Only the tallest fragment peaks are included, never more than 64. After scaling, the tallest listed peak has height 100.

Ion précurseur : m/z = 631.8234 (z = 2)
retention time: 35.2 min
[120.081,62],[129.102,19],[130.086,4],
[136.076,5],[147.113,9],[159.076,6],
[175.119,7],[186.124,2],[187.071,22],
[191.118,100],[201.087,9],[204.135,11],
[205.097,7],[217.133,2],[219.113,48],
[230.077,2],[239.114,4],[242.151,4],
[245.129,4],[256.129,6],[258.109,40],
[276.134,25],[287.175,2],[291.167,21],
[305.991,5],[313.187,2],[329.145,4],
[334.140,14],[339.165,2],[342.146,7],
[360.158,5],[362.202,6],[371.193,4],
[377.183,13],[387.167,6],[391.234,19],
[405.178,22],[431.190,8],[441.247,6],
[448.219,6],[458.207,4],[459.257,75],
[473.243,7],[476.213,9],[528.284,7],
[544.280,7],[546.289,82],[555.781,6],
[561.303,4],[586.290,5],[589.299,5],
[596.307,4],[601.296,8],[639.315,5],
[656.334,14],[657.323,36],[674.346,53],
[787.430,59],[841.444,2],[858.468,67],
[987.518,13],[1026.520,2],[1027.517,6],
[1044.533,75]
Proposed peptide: AFGEALQSPASGK
Posterior probability: 0.99
Calculated mass: 1261.6303 Da
Matched intensity: 88%
Cleavages seen: 12 of 12
Protein match: Outer dynein arm-docking complex subunit 4 (ODAD4, Q96NG3)
Species: Homo sapiens
Precursor neutral mass: 1261.632 Da
Annotation: y1 (147.11), y2 (204.14), y3 (291.17), y4 (362.20), y5 (459.26), y6 (546.29), y7 (674.35), y8 (787.43), y9 (858.47), y10 (987.52), y11 (1044.53), y12²⁺ (596.31), b2 (219.11), b3 (276.13), b4 (405.18), b5 (476.21), b6 (589.30), y1-H2O (129.10), y1-NH3 (130.09), y2-H2O (186.12), y5-H2O (441.25), y7-H2O (656.33), y7-NH3 (657.32), y9-NH3 (841.44), y11-H2O (1026.52), b4-H2O (387.17), b5-H2O (458.21), a2 (191.12), a4 (377.18), a5 (448.22), a6 (561.30), internal AS (159.08), internal GE (187.07), internal EA (201.09), internal FG (205.10), internal LQ (242.15), internal SPA (256.13), internal GEA (258.11), internal ALQ (313.19), internal FGE (334.14), internal GEAL (371.19), immonium F (120.08)

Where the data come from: Derived from Homo sapiens. Fragmentation type: HCD.